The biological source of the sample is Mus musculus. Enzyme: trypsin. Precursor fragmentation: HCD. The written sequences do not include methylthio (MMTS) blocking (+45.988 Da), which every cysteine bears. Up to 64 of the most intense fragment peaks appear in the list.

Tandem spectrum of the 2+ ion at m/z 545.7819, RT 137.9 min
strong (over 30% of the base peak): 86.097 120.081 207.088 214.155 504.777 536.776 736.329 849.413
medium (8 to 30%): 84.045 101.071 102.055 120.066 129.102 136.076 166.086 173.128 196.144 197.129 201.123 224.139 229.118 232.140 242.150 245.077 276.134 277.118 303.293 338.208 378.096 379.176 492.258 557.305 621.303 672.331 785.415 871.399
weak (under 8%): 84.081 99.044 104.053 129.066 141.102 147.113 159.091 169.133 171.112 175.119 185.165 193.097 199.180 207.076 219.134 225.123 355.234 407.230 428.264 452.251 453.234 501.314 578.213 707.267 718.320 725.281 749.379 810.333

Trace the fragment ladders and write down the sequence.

The precursor at m/z 545.7819 with charge 2+ has a neutral mass of 1089.549 Da.

y ladder from the C-terminus, baseline water + proton = 19.018:
y1 175.119: +156.101 = R
y2 232.140: +57.021 = G
y3 379.176: +147.036 = M(+15.99)
y4 492.258: +113.082 = L/I
y5 621.303: +129.045 = E
y6 736.329: +115.026 = D
y7 849.413: +113.084 = L/I
From the last y ion to the whole peptide (MH+): 241.14 = a gap consistent with L/I + Q

The b ladder begins at 1.007 (a proton) and is read from the N-terminus:
b2 242.150: +241.143 = a gap consistent with L/I + Q
b3 355.234: +113.084 = L/I

Result: <gap 241.143>LDELM[Oxidation]GR, incomplete where a mass is shown. L is written for L/I.

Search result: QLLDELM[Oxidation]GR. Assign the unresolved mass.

241.143 = QL (calculated 241.143)
Calculated mass 1089.549 Da; observed 1089.549 Da.

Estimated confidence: 99%
Annotated peaks:
84.045	imm E-H2O
86.097	imm L/I
101.071	a1+
102.055	imm E
104.053	imm M
175.119	y1+
201.123	int(LD-CO)
214.155	a2+
224.139	b2-H2O+
225.123	b2-NH3+
229.118	int(LD)
232.140	y2+
242.150	b2+
245.077	int(DE)
338.208	b3-NH3+
355.234	b3+
379.176	y3+
428.264	y4-CH4SO+
452.251	b4-H2O+
453.234	b4-NH3+
492.258	y4+
536.776	precursor-H2O++
557.305	y5-CH4SO+
621.303	y5+
672.331	y6-CH4SO+
718.320	y6-H2O+
736.329	y6+
785.415	y7-CH4SO+
849.413	y7+